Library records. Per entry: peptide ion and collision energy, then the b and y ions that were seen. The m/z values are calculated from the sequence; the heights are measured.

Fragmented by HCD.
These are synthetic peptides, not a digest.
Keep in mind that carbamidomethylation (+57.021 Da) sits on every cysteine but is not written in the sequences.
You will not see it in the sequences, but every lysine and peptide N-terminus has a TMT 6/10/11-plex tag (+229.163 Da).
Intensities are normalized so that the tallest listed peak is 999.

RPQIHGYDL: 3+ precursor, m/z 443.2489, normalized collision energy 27
132.102 283 y1
247.129 302 y2
362.737 19 b4^2+
431.266 377 b5^2+
459.777 886 b6^2+
541.309 453 b7^2+
598.822 999 b8^2+

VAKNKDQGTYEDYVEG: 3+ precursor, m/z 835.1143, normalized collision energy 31
205.082 69 y2
304.150 69 y3
329.239 69 b1
672.434 586 b6^2+
736.464 69 b7^2+
764.974 34 b8^2+
815.498 69 b9^2+
897.030 69 b10^2+
961.551 103 b11^2+
1019.065 999 b12^2+
1100.596 586 b13^2+
1150.130 138 b14^2+

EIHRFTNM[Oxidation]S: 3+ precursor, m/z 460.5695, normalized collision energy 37
106.050 70 y1
253.085 30 y2
305.182 40 b3^2+
359.213 200 b1
383.232 150 b4^2+
456.766 30 b5^2+
472.297 140 b2
507.290 150 b6^2+
564.312 999 b7^2+
609.356 50 b3
637.829 10 b8^2+

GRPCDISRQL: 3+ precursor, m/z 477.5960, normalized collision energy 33
132.102 125 y1
222.150 204 b2^2+
260.160 34 y2
270.676 79 b3^2+
287.192 23 b1
350.692 23 b4^2+
408.205 999 b5^2+
416.262 68 y3
443.293 34 b2
464.747 148 b6^2+
494.748 91 y8^2+
503.294 511 y4
508.263 284 b7^2+
540.346 45 b3
586.314 250 b8^2+
616.378 500 y5
731.405 182 y6
891.435 68 y7
988.488 102 y8

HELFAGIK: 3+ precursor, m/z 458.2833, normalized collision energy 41
184.118 60 b1^2+
248.639 210 b2^2+
305.182 120 b3^2+
367.229 549 b1
376.276 649 y1
378.716 10 b4^2+
489.360 120 y2
496.272 999 b2
546.381 410 y3
609.356 400 b3
617.418 220 y4
756.424 60 b4
764.487 40 y5
827.461 20 b5
884.483 20 b6

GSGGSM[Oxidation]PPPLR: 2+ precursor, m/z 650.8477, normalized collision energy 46
175.119 999 y1
287.192 163 b1
288.203 23 y2
374.224 128 b2
385.256 128 y3
431.245 139 b3
482.309 186 y4
488.267 349 b4
575.299 976 b5
579.361 720 y5
722.334 163 b6

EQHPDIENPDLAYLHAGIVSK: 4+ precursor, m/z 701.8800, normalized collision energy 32
312.669 160 b3^2+
359.213 90 b1
376.276 420 y1
418.709 999 b5^2+
463.308 460 y2
470.793 380 y7^2+
475.251 260 b6^2+
487.271 190 b2
527.335 60 y8^2+
539.772 559 b7^2+
562.376 559 y3
596.793 480 b8^2+
608.866 100 y9^2+
624.330 779 b3
644.385 170 y10^2+
645.320 60 b9^2+
668.000 190 b15^3+
675.460 130 y4
691.680 150 b16^3+
700.927 200 y11^2+
710.687 200 b17^3+
727.730 170 y18^3+
732.482 859 y5
748.381 100 b18^3+
758.440 70 y12^2+
759.375 370 b11^2+
794.894 639 b12^2+
803.519 669 y6
806.967 519 y13^2+
836.410 90 b5
863.988 120 y14^2+
876.426 240 b13^2+
928.509 160 y15^2+
932.968 90 b14^2+
940.578 220 y7

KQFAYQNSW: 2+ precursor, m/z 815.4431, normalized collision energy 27
205.097 80 y1
292.129 150 y2
406.172 60 y3
467.300 260 b4^2+
534.231 60 y4
548.831 370 b5^2+
587.428 160 b1
612.861 779 b6^2+
669.882 999 b7^2+
697.294 40 y5
713.398 949 b8^2+
715.487 110 b2
862.555 140 b3
933.592 310 b4
1096.656 290 b5
1224.714 250 b6
1338.757 70 b7
1425.789 20 b8

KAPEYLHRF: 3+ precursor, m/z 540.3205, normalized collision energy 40
166.086 50 y1
294.218 480 b1^2+
322.187 120 y2
329.736 290 b2^2+
442.784 729 b4^2+
459.246 100 y3
524.316 999 b5^2+
572.330 150 y4
580.858 629 b6^2+
587.428 130 b1
649.387 240 b7^2+
727.438 40 b8^2+
735.394 230 y5
864.436 40 y6
884.561 60 b4
961.489 300 y7
1032.526 130 y8
1047.624 70 b5

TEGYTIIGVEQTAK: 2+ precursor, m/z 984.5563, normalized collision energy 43
331.218 420 b1
376.276 659 y1
447.313 390 y2
460.260 509 b2
517.282 549 b3
548.361 310 y3
676.419 160 y4
680.345 699 b4
781.393 999 b5
805.462 180 y5
894.477 529 b6
904.530 40 y6
961.552 200 y7
1007.561 190 b7
1064.583 240 b8
1074.636 120 y8
1163.651 70 b9
1187.720 30 y9
1288.767 30 y10
1292.694 30 b10

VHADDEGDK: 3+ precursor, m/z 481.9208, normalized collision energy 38
233.652 879 b2^2+
246.155 20 y2^2+
269.171 230 b3^2+
326.684 919 b4^2+
329.239 450 b1
376.276 879 y1
384.198 999 b5^2+
448.719 140 b6^2+
466.298 779 b2
491.303 410 y2
534.743 30 b8^2+
537.335 80 b3
548.324 899 y3
652.362 150 b4
677.367 240 y4
767.389 140 b5
792.394 190 y5
907.421 110 y6
978.458 40 y7